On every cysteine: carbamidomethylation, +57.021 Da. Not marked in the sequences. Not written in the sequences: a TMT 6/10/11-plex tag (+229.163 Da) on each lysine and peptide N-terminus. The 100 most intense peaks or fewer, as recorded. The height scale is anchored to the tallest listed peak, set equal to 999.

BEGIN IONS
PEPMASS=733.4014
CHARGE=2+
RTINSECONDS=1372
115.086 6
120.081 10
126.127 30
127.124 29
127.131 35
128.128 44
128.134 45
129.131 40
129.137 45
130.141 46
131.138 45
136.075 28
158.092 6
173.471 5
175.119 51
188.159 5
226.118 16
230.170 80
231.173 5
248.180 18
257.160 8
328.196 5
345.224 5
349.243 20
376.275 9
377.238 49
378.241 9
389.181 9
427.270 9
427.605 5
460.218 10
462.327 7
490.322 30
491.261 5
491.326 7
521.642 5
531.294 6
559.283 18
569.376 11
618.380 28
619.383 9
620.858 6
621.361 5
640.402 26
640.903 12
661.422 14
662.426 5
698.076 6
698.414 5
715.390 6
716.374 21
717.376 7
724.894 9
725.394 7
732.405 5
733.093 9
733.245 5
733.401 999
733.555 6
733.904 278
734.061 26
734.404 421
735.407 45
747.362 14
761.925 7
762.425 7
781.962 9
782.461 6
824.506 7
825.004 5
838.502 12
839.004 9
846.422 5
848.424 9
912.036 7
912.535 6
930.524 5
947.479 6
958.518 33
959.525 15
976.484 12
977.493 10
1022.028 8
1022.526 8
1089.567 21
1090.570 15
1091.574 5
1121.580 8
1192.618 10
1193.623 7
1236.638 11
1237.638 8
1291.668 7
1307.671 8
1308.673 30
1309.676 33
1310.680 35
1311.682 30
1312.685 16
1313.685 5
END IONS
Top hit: FLQDPQYAVR (confidence 99%)
Modified residues: only the fixed ones
Calculated monoisotopic mass: 1464.7928 Da
Error: -3.1 ppm
Matched intensity: 83%
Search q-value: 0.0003
Neutral mass: 1464.788 Da
Residues whose order the peaks leave open: D4-Q6
Matched peaks:
  175.119 y1
  345.224 y3
  848.424 y7
  976.484 y8
  1089.567 y9
  377.238 b1
  490.322 b2
  618.380 b3
  958.518 b6
  1121.580 b7
  1192.618 b8
  158.092 y1-17
  257.160 y2-17
  328.196 y3-17
  491.261 y4-17
  715.390 b4-18
  716.374 b4-17
  349.243 a1
  462.327 a2
  930.524 a6
  724.894 precursor-17^2
  733.401 precursor^2
  226.118 internal PQ
  389.181 internal PQY
  460.218 internal PQYA
  559.283 internal PQYAV
  120.081 immonium F
  136.075 immonium Y
  230.170 whole tag
  126.127 tag reporter
  127.124 tag reporter
  127.131 tag reporter
  128.128 tag reporter
  128.134 tag reporter
  129.131 tag reporter
  129.137 tag reporter
  130.141 tag reporter
  131.138 tag reporter
  231.173 whole tag isotope
  378.241 b1 isotope
  491.326 b2 isotope
  619.383 b3 isotope
  717.376 b4-17 isotope
  725.394 precursor-17^2 isotope
  733.904 precursor^2 isotope
  734.404 precursor^2 2nd isotope
  959.525 b6 isotope
  977.493 y8 isotope
  1090.570 y9 isotope
  1091.574 y9 2nd isotope
  1193.623 b8 isotope

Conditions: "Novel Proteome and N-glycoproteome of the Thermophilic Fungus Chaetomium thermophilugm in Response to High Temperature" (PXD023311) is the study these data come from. The sample originates from Thermochaetoides thermophila. The proteins had been digested by trypsin. Acquired on Q Exactive Plus with HCD.